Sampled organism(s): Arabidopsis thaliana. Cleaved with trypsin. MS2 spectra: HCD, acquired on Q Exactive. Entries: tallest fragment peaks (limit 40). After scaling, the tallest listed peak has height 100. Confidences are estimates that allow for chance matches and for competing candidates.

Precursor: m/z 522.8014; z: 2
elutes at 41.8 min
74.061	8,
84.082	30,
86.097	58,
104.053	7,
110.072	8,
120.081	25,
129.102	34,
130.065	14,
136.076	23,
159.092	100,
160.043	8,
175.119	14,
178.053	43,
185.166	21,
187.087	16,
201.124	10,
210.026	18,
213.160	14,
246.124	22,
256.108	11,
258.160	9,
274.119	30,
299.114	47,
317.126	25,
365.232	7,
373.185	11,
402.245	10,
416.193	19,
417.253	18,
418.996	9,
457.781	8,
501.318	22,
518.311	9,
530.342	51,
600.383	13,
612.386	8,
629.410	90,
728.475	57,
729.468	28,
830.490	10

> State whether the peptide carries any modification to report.
Yes, it carries carbamylation on the N-terminus.

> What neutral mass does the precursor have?
A neutral mass of 1043.588 Da follows from (m/z − 1.00728) × 2.

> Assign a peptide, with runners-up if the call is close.
(carb)-SWVVLNRK [good, 90%]

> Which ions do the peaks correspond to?
84.082 K-NH3 immonium, 86.097 L/I immonium, 129.102 y1-H2O, 159.092 W immonium, 185.166 VL-CO internal, 213.160 VL internal, 299.114 b2-H2O, 317.126 b2, 416.193 b3, 417.253 y3, 457.781 y7^2+, 530.342 y4, 612.386 y5-NH3, 629.410 y5, 728.475 y6

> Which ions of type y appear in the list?
y3, y4, y5, y6 and y7.

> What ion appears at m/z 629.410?
The peak at m/z 629.410 is the ion y5, which here means the last 5 residues (VLNRK), charge 1+.

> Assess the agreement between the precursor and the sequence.
Using the theoretical m/z of 522.8011, one obtains an error of +0.6 ppm.